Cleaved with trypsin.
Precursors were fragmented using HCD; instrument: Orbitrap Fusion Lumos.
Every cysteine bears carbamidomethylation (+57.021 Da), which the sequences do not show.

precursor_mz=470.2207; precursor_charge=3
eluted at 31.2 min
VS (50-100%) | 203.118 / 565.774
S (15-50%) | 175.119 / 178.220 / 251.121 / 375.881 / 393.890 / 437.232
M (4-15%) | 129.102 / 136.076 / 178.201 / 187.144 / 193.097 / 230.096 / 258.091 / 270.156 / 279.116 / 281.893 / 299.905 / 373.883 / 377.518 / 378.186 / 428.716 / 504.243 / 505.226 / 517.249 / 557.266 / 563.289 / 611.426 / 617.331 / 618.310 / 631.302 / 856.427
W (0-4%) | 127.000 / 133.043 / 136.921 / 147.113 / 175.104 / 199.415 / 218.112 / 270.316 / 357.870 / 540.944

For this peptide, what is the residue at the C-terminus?
Residue: arginine (R).

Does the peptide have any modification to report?
Negative.

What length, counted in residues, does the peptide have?
12 residues.

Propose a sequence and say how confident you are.
FMPCPGRGHGHR
Posterior probability: 0.99
Runners-up: none in contention

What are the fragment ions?
- 133.04: immonium C(cam)
- 175.12: y(1)
- 230.10: int(PC-28)
- 251.12: a(2)
- 258.09: int(PC)
- 279.12: b(2)
- 377.52: y(10)(3+)
- 428.72: y(8)-17(2+)
- 437.23: y(8)(2+)
- 517.25: y(9)(2+)
- 557.27: y(10)-17(2+)
- 563.29: y(5)
- 565.77: y(10)(2+)
- 631.30: y(11)(2+)
- 856.43: y(8)-17